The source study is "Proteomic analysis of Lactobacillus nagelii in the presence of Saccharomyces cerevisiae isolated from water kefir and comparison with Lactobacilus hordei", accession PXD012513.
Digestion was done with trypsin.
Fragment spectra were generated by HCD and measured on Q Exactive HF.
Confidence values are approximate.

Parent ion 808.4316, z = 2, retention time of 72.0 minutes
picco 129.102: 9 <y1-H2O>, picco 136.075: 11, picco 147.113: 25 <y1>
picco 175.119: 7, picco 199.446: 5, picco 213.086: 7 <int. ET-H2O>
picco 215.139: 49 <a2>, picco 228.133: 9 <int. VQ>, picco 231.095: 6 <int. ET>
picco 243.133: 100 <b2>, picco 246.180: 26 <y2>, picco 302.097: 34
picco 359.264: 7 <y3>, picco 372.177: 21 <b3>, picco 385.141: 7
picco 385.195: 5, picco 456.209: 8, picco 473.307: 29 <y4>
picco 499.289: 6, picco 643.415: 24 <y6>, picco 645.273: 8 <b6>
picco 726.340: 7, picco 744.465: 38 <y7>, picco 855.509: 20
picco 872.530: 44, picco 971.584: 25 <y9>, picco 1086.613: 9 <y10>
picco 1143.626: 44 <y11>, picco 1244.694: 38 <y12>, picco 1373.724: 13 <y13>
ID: LEETGDVQTGINIVK
P(correct): 99%
Mods: none; Calculated monoisotopic mass: 1614.8465 Da; Mass error: +1.3 ppm; Matched intensity: 76%; Source protein: Chaperonin GroEL (groEL, A0A3Q8CLF6); Location: 427-441; Taxon: Liquorilactobacillus hordei; Neutral mass: 1614.849 Da